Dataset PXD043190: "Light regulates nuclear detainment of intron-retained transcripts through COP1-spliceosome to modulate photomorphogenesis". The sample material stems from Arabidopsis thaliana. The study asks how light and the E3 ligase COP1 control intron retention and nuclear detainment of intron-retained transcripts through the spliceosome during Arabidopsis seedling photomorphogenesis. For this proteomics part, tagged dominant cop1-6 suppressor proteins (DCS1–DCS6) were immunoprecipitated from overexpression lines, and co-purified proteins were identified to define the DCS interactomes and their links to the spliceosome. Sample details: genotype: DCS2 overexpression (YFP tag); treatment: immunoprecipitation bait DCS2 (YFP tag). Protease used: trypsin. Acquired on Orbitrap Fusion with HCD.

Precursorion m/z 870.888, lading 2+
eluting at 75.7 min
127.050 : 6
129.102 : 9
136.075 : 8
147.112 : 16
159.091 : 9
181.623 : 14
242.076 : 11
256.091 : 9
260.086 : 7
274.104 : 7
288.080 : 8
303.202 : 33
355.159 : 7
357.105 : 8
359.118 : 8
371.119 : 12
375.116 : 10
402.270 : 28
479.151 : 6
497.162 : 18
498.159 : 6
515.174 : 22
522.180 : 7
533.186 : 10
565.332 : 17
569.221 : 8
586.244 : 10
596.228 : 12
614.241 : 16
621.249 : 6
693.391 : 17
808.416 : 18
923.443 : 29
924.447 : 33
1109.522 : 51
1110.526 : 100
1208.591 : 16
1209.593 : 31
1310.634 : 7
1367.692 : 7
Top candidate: GSDDGTVWDDGAYVGVK
Est. probability: 99%
Mods: none
Calculated monoisotopic mass: 1739.7639 Da
Explained intensity: 62%
Bonds covered: 11 of 16
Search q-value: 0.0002
Species: Arabidopsis thaliana
Precursor neutral mass: 1739.761 Da
Peptide ends: one end was not made by the enzyme
Peak annotations:
127.050	b2-H2O
129.102	y1-H2O
136.075	Y immonium
147.112	y1
159.091	W immonium
242.076	b3-H2O
256.091	internal DGT-H2O
260.086	b3
274.104	internal DGT
288.080	internal DDG
303.202	y3
357.105	b4-H2O
359.118	internal DDGA
375.116	b4
402.270	y4
515.174	b6-H2O
533.186	b6
565.332	y5
614.241	b7-H2O
693.391	y7
808.416	y8
923.443	y9
924.447	y9 13C
1109.522	y10
1208.591	y11